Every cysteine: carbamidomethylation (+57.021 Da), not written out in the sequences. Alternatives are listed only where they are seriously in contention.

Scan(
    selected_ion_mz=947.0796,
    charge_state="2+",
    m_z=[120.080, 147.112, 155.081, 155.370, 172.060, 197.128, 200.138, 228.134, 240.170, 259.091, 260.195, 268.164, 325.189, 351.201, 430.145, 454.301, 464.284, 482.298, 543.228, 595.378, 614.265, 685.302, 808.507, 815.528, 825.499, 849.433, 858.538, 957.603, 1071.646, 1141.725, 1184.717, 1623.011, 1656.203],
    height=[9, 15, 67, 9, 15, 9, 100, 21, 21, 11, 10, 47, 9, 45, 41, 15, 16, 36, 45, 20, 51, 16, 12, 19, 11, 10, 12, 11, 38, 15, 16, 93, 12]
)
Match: NIPGITLLNVSK[Carbamyl]LNILK [0.45]; [Carbamyl]-NIPGITLLNVSKLNILK [0.05]
Observed mass: 1892.145 Da
Peak assignments, taking the likeliest candidate:
a2 200.138
int. IPG 268.164
y9 1071.646
int. PGITL 482.298
b2 228.134
int. PGITLL 595.378
y10 1184.717
int. LNIL 454.301
y1 147.112
y7 858.538
y8 957.603
y2 260.195
b3 325.189

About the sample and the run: The sample comes from Homo sapiens. The sample: strain: peripheral blood mononuclear cells; material: whole cell lysate; extract: affinity pull-down on immobilised UNC0965 (biotinylated UNC0638). The proteins underwent trypsin digestion. The peptides were measured on Q Exactive. Note that fragments of known charge are reported as if singly charged.